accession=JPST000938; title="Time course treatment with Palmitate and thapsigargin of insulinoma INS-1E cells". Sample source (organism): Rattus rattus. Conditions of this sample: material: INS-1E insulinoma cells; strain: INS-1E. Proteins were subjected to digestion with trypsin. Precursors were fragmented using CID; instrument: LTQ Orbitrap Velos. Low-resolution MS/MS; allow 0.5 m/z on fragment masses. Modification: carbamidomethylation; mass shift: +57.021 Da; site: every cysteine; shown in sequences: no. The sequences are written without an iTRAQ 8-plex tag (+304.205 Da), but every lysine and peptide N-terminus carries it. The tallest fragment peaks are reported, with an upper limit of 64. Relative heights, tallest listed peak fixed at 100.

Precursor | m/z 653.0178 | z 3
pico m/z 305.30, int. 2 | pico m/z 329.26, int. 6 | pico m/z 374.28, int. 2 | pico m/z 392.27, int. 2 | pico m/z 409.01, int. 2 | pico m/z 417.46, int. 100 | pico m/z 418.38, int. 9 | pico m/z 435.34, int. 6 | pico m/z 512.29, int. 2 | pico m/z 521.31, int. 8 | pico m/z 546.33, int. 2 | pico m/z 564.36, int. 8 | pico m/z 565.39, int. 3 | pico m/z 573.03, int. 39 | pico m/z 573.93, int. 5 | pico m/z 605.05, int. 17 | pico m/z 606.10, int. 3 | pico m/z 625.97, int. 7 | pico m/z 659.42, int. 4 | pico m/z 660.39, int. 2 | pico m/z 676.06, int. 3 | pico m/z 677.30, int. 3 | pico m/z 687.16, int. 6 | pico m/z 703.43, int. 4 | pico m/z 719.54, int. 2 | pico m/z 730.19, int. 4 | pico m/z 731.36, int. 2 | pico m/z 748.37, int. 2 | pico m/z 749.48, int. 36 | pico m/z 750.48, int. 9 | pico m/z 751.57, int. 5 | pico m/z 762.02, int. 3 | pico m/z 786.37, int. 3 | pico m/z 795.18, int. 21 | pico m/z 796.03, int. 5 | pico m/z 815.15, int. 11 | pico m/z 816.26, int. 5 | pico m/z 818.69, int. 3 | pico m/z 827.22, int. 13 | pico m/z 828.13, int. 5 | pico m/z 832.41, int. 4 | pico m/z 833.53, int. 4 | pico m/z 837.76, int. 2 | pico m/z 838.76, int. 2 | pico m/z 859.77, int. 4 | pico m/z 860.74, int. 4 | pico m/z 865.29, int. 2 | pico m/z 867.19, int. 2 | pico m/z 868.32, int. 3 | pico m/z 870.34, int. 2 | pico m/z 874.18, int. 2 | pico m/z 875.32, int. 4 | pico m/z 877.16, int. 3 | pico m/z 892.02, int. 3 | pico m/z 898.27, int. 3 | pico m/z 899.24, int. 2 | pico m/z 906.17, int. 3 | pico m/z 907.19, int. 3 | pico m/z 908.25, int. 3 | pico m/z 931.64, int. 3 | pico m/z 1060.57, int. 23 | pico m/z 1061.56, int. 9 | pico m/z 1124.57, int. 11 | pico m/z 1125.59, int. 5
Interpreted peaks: b1 392.27; y6++ 417.46; y3 435.34; b2 521.31; y4-H2O 546.33; y4 564.36; y4 M+1 565.39; y9++ 605.05; y5-NH3 703.43; b4 749.48; b4 M+1 750.48; b10++ 762.02; y6 833.53; b12++ 892.02; b7 1124.57; b7 M+1 1125.59
Peptide candidates:
* SELDM(ox)LDIREIFR	0.99
Modifications: oxidation on M5; Elemental formula: C78[13C]7H141N22[15N]O27S; Calculated mass: 1956.0293 Da; Precursor error: +1.2 ppm; Explained intensity: 46%; Cleavages seen: 7 of 12; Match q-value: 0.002